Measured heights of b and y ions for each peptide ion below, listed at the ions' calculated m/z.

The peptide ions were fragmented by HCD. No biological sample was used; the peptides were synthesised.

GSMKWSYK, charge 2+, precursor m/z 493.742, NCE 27
583.287, 100 y4
147.113, 90 y1
711.382, 75 y5
421.715, 67 y6(2+)
465.231, 57 y7(2+)
842.423, 43 y6
840.371, 35 b7
677.308, 29 b6
397.208, 28 y3
310.176, 27 y2
145.061, 18 b2
356.195, 15 y5(2+)
590.276, 13 b5
404.196, 11 b4
276.101, 3 b3

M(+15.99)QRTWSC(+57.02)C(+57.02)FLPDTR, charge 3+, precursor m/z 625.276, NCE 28
488.246, 100 y4
276.167, 63 y2
748.399, 38 y6
601.330, 37 y5
908.429, 21 y7
244.627, 18 y4(2+)
806.361, 16 b6
563.715, 16 b8(2+)
719.329, 13 b5
966.392, 11 b7
637.249, 8 b9(2+)
1273.491, 8 b9
1126.423, 8 b8
403.684, 7 b6(2+)
1068.460, 6 y8
534.734, 6 y8(2+)
799.864, 5 y12(2+)
533.250, 5 b4
483.700, 5 b7(2+)
360.168, 4 b5(2+)
454.718, 4 y7(2+)
301.169, 4 y5(2+)
391.194, 4 y3
578.250, 3 y9(2+)
1155.492, 3 y9
1386.575, 3 b10
175.119, 3 y1
432.202, 3 b3
693.791, 2 b10(2+)
276.101, 2 b2
863.893, 1 y13(2+)

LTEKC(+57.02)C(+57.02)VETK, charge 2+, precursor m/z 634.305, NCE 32
577.763, 100 y9(2+)
796.333, 87 y6
248.160, 86 y2
924.428, 58 y7
1053.470, 46 y8
527.239, 45 y8(2+)
147.113, 38 y1
462.717, 34 y7(2+)
215.139, 25 b2
1020.449, 20 b8
636.302, 17 y5
377.203, 16 y3
1154.518, 15 y9
891.406, 13 b7
476.271, 12 y4
1121.497, 9 b9
792.338, 9 b6
632.307, 6 b5

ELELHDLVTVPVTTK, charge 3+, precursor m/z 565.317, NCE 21
545.329, 100 y5
273.168, 41 y5(2+)
745.445, 31 y7
644.398, 9 y6
726.409, 8 y13(2+)
322.703, 6 y6(2+)
525.777, 6 b9(2+)
475.253, 5 b8(2+)
850.430, 5 b7
373.226, 5 y7(2+)
425.719, 4 b7(2+)
949.499, 3 b8
243.134, 3 b2
1050.547, 3 b9
349.208, 3 y3
844.514, 2 y8
422.761, 2 y8(2+)
661.888, 2 y12(2+)
448.277, 1 y4
575.311, 1 b10(2+)
605.346, 1 y11(2+)
782.951, 1 y14(2+)
737.346, 1 b6
1149.615, 1 b10
248.160, 1 y2
369.177, 1 b6(2+)
147.113, 1 y1
372.177, 1 b3
622.320, 1 b5
1072.625, 1 y10
957.598, 1 y9
623.838, 1 b11(2+)
485.261, 1 b4
479.303, 1 y9(2+)

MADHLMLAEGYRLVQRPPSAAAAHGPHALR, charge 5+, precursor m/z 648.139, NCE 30
325.690, 100 y6(2+)
817.419, 69 b23(3+)
650.373, 60 y6
593.352, 48 y5
175.119, 43 y1
568.255, 38 b5
297.180, 35 y5(2+)
455.171, 34 b4
288.203, 31 y2
394.220, 29 y7(2+)
628.991, 29 b16(3+)
890.478, 23 y25(3+)
248.653, 23 y4(2+)
628.336, 22 y13(2+)
676.863, 22 y14(2+)
787.432, 21 y7
359.240, 21 y3
1225.625, 20 b23(2+)
800.902, 18 b14(2+)
496.299, 16 y4
451.578, 16 y14(3+)
793.740, 15 b22(3+)
812.379, 15 b7
203.085, 13 b2
536.294, 11 y11(2+)
318.112, 10 b3
429.738, 7 y8(2+)

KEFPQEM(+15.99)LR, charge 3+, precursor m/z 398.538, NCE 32
405.213, 100 b3
175.119, 62 y1
288.203, 34 y2
564.281, 33 y4
435.238, 24 y3
258.145, 19 b2
502.266, 7 b4
692.340, 6 y5
395.200, 6 y6(2+)
630.325, 5 b5
251.637, 2 b4(2+)
315.666, 1 b5(2+)

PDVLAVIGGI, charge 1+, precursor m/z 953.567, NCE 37
312.155, 100 b3
213.087, 76 b2
496.277, 54 b5
425.239, 34 b4
595.345, 11 b6
246.145, 3 y3
189.123, 3 y2
359.229, 2 y4
132.102, 2 y1

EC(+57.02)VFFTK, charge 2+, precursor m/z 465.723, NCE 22
542.297, 100 y4
395.229, 71 y3
641.366, 63 y5
248.160, 43 y2
290.081, 14 b2
147.113, 9 y1
401.202, 7 y6(2+)
321.186, 4 y5(2+)
801.396, 4 y6
389.149, 4 b3
536.217, 1 b4
271.652, 1 y4(2+)